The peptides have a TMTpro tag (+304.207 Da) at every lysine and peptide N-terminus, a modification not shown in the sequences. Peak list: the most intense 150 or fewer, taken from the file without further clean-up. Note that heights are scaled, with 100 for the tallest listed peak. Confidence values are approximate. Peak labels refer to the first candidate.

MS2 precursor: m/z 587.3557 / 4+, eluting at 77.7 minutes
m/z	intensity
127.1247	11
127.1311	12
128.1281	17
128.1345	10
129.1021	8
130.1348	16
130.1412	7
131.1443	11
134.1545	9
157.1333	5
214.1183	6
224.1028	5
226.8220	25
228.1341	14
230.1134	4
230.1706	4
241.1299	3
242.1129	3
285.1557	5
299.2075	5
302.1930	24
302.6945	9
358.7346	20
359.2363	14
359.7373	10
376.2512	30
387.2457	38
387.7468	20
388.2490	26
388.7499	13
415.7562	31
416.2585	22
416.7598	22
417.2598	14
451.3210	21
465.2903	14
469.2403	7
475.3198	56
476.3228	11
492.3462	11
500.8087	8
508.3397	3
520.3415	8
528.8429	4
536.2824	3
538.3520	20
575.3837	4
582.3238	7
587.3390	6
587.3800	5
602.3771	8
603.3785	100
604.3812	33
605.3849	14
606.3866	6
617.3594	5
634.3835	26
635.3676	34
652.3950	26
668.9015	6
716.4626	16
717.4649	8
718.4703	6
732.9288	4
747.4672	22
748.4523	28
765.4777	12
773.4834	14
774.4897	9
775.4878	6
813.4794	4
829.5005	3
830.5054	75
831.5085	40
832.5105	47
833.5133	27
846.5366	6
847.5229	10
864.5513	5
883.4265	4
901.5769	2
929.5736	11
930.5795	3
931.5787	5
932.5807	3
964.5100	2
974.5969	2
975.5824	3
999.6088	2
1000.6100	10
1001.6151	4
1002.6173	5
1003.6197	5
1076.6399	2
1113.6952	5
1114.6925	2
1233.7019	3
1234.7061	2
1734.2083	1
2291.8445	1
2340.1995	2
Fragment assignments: -
Candidates: no confident match
Precursor neutral mass: 2345.394 Da

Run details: Proteolysis was carried out with trypsin. MS instrument: Orbitrap Fusion Lumos.